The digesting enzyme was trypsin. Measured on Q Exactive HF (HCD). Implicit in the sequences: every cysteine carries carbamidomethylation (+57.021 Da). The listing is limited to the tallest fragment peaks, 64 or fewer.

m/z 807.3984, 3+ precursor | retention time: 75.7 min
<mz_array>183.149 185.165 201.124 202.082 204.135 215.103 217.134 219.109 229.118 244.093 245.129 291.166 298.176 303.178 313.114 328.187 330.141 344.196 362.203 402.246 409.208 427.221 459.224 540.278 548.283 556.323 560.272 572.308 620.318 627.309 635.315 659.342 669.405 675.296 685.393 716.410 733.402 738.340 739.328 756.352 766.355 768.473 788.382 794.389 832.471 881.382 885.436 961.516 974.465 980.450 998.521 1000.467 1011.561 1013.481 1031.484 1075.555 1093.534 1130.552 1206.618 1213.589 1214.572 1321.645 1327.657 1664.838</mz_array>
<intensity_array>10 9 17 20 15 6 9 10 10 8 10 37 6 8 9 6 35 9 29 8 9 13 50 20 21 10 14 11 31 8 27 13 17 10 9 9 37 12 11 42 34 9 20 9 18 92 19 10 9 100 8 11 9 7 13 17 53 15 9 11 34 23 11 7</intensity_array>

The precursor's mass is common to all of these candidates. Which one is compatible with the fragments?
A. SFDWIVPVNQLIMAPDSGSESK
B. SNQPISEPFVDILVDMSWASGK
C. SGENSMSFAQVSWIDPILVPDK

Choice B, SNQPISEPFVDILVDMSWASGK. For the b and y ions, the match counts are 2 for A, 20 for B and 0 for C.

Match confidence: confident, 99%
Assignments:
m/z 980.450: y9
m/z 881.382: y8
m/z 1093.534: y10
m/z 459.224: internal PFVD
m/z 756.352: b7
m/z 291.166: y3
m/z 330.141: b3
m/z 1214.572: b11
m/z 766.355: y7
m/z 362.203: y4
m/z 635.315: y6
m/z 1321.645: y12
m/z 548.283: y5
m/z 202.082: b2
m/z 540.278: b5
m/z 201.124: internal IS
m/z 204.135: y2
m/z 427.221: internal PISE
m/z 738.340: b7-H2O
m/z 572.308: internal PFVDI
m/z 739.328: b7-NH3
m/z 1327.657: b12
m/z 1000.467: b9
m/z 229.118: internal DI
m/z 245.129: internal PF
m/z 1206.618: y11
m/z 313.114: b3-NH3
m/z 685.393: internal PFVDIL
m/z 344.196: y4-H2O
m/z 217.134: internal PF-CO
m/z 627.309: b6
m/z 1664.838: y15
m/z 328.187: internal VDI
m/z 298.176: internal PIS
m/z 215.103: internal VD